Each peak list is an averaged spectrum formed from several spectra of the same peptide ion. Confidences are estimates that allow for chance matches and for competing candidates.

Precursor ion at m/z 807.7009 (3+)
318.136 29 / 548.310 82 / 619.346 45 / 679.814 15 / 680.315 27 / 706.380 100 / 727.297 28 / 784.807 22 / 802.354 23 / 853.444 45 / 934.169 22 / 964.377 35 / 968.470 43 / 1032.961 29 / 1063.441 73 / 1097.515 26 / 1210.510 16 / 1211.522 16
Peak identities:
ion	m/z
y4	548.310
y5 +A	619.346
y6 +S	706.380
y7 +F	853.444
y8 +D	968.470
y9 +E	1097.515
y11^2+ +FN	679.814
b8	964.377
b9 +V	1063.441
b10 +F	1210.510
b12^2+ +NE	727.297
b13^2+ +D	784.807
b10 13C	1211.522
Peptide: DVEDKDDFVFNEDFSAPLYR, probability 0.90
Molecular formula: C109H153N25O38
Share of listed intensity explained: 81%
Backbone bonds with an ion: 9 of 19
Residues the ladder does not order: D1-F8, P17-R20

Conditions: The sample was prepared from Zea mays. The spectra were recorded with CID fragmentation.